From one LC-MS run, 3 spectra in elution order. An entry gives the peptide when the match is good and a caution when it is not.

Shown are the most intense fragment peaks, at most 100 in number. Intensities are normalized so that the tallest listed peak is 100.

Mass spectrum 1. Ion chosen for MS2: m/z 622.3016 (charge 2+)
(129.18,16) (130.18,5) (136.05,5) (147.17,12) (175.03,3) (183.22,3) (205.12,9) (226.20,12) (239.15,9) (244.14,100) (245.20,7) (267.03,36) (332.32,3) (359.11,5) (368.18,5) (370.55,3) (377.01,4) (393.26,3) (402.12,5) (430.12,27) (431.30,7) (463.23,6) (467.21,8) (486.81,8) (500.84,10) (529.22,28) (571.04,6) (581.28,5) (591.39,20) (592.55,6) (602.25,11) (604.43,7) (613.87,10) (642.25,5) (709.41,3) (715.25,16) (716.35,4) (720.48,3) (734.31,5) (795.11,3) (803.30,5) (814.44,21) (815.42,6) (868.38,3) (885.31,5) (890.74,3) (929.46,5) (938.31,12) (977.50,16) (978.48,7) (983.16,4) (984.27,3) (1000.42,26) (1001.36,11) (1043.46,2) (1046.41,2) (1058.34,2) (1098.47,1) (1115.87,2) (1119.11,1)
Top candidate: T[+27.9949]HYVINEDPK [55%]; alternatively [+27.9949]-THYVINEDPK [30%]; alternatively something unlisted [15%]
The fragments leave the site open.
Fragment ions for the leading candidate:
y1: 147.17
y2: 244.14
y3: 359.11
y5: 602.25
y6: 715.25
y7: 814.44
y8: 977.50
b2: 267.03
b3: 430.12
b4: 529.22
b5: 642.25
b7: 885.31
b8: 1000.42
b8^2: 500.84
y1-H2O: 129.18
y2-H2O: 226.20
b7-NH3: 868.38
a2: 239.15
a3: 402.12
Y immonium: 136.05
b3 M+1: 431.30
y6 M+1: 716.35
y7 M+1: 815.42
y8 M+1: 978.48
b8 M+1: 1001.36

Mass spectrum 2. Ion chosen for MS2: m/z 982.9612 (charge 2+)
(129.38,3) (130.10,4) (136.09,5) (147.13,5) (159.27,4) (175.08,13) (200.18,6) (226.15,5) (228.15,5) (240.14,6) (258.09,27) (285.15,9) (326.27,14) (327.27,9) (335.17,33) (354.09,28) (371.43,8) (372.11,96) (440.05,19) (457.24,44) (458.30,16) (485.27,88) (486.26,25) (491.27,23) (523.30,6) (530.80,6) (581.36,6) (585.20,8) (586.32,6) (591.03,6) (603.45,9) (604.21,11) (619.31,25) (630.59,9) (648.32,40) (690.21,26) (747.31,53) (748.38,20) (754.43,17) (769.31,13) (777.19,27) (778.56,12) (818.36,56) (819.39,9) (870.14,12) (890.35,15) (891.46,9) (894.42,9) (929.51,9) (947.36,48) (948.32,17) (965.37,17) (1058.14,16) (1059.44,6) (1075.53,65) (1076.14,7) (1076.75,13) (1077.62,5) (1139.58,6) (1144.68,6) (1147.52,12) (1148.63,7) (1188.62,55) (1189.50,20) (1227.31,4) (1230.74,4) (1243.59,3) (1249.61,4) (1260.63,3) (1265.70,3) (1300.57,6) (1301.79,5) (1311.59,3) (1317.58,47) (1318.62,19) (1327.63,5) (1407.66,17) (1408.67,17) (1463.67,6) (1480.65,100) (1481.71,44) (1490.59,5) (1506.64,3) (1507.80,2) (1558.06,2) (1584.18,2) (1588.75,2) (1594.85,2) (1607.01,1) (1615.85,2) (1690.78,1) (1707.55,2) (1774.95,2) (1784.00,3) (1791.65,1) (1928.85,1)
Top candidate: [+27.9949]-TQNIYELQEAGAQGVC[+57.0215]R [85%]; alternatively something unlisted [15%]
Elemental formula: C81H129N25O30S; Monoisotopic mass: 1963.9058 Da; Precursor mass error: +1.0 ppm; Bonds covered: 15 of 16
Fragment ions:
y1: 175.08
y2: 335.17
y4: 491.27
y5: 619.31
y6: 690.21
y7: 747.31
y8: 818.36
y9: 947.36
y10: 1075.53
y11: 1188.62
y12: 1317.58
y13: 1480.65
b1: 130.10
b2: 258.09
b3: 372.11
b4: 485.27
b5: 648.32
b6: 777.19
b7: 890.35
b9: 1147.52
y12-NH3: 1300.57
y13-NH3: 1463.67
y15-NH3: 1690.78
b2-H2O: 240.14
b3-H2O: 354.09
a4: 457.24
Y immonium: 136.09
b4 M+1: 486.26
y7 M+1: 748.38
y8 M+1: 819.39
b7 M+1: 891.46
y9 M+1: 948.32
b9 M+1: 1148.63
y11 M+1: 1189.50
y12 M+1: 1318.62
y13 M+1: 1481.71

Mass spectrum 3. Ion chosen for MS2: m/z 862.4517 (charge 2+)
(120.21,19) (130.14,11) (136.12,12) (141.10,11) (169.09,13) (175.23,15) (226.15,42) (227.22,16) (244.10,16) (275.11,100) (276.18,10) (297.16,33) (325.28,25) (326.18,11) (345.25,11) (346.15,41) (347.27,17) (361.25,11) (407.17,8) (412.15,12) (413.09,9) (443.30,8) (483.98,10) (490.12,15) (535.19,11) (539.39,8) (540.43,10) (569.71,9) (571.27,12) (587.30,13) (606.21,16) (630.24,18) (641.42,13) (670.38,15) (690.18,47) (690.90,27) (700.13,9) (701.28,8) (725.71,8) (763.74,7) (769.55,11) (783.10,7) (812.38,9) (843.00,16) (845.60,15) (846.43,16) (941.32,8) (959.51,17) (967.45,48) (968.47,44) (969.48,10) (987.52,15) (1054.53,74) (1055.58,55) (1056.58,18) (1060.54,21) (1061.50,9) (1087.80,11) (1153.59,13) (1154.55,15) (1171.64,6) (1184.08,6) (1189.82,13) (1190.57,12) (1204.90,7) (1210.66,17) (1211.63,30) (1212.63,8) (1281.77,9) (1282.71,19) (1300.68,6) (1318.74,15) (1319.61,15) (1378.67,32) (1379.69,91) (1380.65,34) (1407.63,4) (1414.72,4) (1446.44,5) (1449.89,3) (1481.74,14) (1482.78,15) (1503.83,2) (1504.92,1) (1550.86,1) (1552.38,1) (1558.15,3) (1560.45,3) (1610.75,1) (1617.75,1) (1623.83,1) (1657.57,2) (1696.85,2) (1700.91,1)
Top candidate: [+27.9949]-VFAPAGVSPTVMNLHR [85%]; alternatively something unlisted [15%]
Elemental formula: C77H122N22O21S; Monoisotopic mass: 1722.8876 Da; Precursor mass error: +0.7 ppm; Bonds covered: 9 of 15
Fragment ions:
y1: 175.23
y4: 539.39
y8: 967.45
y9: 1054.53
y10: 1153.59
y11: 1210.66
y12: 1281.77
y12^2: 641.42
y13: 1378.67
y13^2: 690.18
y14: 1449.89
b2: 275.11
b3: 346.15
b4: 443.30
b6: 571.27
y3-H2O: 407.17
b7 or y5: 670.38
F immonium: 120.21
y9 M+1: 1055.58

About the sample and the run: Organism of origin: Danio rerio. The study characterises extracellular vesicles (exosomes) in zebrafish using CD63-pHluorin as a marker. EVs from cultured zebrafish fibroblasts were profiled first. Then EVs from dissociated 3 dpf embryos expressing CD63-pHluorin in the yolk syncytial layer were enriched by GFP-trap and compared with a background pull-down from non-expressing control embryos. The sample: material: extracellular vesicles. The digest was prepared with trypsin. Acquired on LTQ Orbitrap with HCD. Low-resolution MS/MS; allow 0.5 m/z on fragment masses.